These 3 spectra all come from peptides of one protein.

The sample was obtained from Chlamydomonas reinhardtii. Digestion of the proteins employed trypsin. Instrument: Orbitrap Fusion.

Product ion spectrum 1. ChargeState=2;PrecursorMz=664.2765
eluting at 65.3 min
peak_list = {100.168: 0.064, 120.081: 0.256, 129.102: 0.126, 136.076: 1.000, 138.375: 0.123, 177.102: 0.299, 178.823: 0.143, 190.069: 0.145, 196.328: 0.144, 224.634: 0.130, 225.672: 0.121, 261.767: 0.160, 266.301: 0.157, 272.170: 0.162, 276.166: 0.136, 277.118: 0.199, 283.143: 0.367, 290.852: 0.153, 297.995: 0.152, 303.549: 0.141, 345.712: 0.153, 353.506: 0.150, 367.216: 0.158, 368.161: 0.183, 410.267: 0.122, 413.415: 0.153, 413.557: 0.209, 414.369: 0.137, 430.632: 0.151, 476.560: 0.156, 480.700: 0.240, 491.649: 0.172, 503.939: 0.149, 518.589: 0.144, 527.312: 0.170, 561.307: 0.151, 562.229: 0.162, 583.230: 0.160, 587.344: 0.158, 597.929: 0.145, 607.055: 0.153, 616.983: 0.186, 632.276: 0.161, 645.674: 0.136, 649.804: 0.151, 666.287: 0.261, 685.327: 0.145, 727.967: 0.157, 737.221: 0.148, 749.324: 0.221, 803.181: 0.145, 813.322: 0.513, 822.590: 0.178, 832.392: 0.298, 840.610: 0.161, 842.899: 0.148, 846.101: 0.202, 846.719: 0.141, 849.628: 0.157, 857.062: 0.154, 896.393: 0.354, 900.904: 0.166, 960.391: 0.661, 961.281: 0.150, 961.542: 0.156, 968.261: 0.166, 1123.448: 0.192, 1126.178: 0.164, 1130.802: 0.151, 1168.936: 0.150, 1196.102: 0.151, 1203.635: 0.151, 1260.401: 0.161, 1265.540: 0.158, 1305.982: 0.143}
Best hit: GFYFM(ox)EM(ox)NTR
Chance of being right: 99%
Other contenders: none
Peak identities:
mz,ion
276.166,y2
666.287,y5
813.322,y6
960.391,y7
480.700,y7++
1123.448,y8
562.229,y8++
368.161,b3
749.324,y6-CH4SO
896.393,y7-CH4SO
177.102,a2
632.276,p-CH4SO++
120.081,Imm-F
136.076,Imm-Y

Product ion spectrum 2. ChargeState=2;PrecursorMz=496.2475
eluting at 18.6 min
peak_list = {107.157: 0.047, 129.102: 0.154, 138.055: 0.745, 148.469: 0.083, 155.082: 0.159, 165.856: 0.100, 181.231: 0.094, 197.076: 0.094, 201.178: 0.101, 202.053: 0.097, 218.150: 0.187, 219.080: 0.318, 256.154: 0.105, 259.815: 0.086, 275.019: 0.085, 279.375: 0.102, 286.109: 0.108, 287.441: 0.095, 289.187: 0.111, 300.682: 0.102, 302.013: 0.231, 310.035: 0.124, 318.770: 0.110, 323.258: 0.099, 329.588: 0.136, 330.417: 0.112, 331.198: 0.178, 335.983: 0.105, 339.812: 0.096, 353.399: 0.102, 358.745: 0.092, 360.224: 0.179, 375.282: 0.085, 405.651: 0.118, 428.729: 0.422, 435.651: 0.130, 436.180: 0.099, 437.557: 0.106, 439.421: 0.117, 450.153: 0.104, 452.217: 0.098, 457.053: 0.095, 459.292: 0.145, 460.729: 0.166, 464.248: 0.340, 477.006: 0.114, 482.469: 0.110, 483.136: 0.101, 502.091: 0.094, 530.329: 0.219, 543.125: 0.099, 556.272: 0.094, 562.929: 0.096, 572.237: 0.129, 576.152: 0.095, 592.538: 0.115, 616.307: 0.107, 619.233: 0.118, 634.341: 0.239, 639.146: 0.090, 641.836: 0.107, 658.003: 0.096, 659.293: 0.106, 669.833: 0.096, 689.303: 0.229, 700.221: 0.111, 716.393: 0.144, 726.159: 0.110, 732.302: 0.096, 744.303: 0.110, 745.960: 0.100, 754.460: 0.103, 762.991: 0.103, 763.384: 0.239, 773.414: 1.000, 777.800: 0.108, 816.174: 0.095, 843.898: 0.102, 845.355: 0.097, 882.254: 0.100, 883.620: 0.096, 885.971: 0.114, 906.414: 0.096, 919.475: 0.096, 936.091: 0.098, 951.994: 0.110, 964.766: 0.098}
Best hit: AM(ox)GDAAVAAAK
Chance of being right: 99%
Other contenders: none
Peak identities:
mz,ion
218.150,y2
289.187,y3
360.224,y4
459.292,y5
530.329,y6
716.393,y8
773.414,y9
460.729,y10++
219.080,b2
129.102,y1-H2O
428.729,y10-CH4SO++
452.217,y10-NH3++
155.082,b2-CH4SO
464.248,p-CH4SO++

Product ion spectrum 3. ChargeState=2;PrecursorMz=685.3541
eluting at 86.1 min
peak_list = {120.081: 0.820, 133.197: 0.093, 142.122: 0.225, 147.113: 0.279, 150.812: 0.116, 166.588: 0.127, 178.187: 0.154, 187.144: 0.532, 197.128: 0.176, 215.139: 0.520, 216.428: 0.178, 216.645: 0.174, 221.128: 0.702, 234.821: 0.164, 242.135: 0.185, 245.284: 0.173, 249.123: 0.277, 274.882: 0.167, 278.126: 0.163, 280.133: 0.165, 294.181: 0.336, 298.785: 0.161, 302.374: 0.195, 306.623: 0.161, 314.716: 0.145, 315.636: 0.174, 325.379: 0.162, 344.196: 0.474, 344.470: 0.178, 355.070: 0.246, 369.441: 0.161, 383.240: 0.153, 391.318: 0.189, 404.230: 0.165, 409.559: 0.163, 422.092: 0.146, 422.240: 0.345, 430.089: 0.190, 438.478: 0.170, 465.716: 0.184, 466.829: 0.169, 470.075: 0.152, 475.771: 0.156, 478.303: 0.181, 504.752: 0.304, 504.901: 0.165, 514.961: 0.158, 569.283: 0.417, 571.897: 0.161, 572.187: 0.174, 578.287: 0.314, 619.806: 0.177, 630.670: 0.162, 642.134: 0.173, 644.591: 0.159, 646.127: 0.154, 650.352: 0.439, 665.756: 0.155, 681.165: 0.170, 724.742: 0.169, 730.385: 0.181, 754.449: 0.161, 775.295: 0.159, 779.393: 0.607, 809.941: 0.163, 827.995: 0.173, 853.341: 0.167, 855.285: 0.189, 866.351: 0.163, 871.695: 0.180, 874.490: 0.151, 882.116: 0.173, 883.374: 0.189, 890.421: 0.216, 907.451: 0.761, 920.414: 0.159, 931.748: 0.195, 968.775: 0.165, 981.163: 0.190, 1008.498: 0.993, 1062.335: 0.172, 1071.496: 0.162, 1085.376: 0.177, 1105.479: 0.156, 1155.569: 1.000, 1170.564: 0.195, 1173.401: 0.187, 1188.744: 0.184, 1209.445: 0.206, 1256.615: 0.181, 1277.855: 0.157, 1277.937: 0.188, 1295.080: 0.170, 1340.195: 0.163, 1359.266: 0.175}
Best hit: LTFTQEDIQFK
Chance of being right: 99%
Other contenders: none
Peak identities:
mz,ion
147.113,y1
294.181,y2
422.240,y3
650.352,y5
779.393,y6
907.451,y7
1008.498,y8
504.752,y8++
1155.569,y9
578.287,y9++
1256.615,y10
215.139,b2
404.230,y3-H2O
890.421,y7-NH3
569.283,y9-H2O++
619.806,y10-H2O++
197.128,b2-H2O
344.196,b3-H2O
187.144,a2
120.081,Imm-F

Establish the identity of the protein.
Biotin carboxylase (CHLRE_08g359350v5, A0A2K3DGE7).

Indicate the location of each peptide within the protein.
AMGDAAVAAAK (296-306), GFYFMEMNTR (324-333), LTFTQEDIQFK (362-372).

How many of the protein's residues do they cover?
The peptides include 32 of the 515 residues of the protein (6%).